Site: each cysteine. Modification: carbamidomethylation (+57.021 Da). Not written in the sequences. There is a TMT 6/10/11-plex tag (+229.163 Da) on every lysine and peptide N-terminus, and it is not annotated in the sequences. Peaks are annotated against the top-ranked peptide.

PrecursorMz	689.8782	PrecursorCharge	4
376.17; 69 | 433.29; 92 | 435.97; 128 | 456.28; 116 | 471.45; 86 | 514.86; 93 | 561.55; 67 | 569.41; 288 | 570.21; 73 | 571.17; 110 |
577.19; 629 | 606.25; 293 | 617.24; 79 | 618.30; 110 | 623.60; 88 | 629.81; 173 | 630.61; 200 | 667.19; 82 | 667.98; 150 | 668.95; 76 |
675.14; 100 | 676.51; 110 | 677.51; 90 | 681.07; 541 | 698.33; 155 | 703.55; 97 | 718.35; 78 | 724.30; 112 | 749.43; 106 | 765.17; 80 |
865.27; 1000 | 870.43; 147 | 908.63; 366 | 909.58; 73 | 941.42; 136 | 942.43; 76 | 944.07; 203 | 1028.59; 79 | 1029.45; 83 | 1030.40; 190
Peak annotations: 617.24 = y12²⁺ | 667.19 = y13²⁺ | 865.27 = y17²⁺ | 577.19 = y17³⁺ | 908.63 = y18²⁺ | 606.25 = y18³⁺ | 944.07 = y19²⁺ | 629.81 = y19³⁺ | 1030.40 = y21²⁺ | 456.28 = b2 | 569.41 = b3 | 698.33 = b4 | 870.43 = b6 | 941.42 = b7 | 1028.59 = b8 | 514.86 = b8²⁺ | 942.43 = b7 13C
Rank 1: LLLEN[+0.9840]GASPNLATTAGHTPLHTAAR
Estimated probability: 0.85
Calculated monoisotopic mass: 2755.4820 Da
Mass error: +0.6 ppm
Intensity explained: 60%
Cleavages seen: 8 of 24
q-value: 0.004
Protein: Ankyrin-1 (Ank1, Q02357)
Residues: 484-508
Protein's organism: Mus musculus
Measured neutral mass: 2755.484 Da

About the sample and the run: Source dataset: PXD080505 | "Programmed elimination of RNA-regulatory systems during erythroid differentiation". Organisms in this study: Homo sapiens and Mus musculus. Sample conditions: material: sorted blood reticulocytes; method: TMT multiplexed, SPS-MS3 with FAIMS; fraction: BPRP fraction 08. Digestion was done with trypsin. Fragment ions were generated by CID. MS2 resolution: low (0.5 m/z tolerance).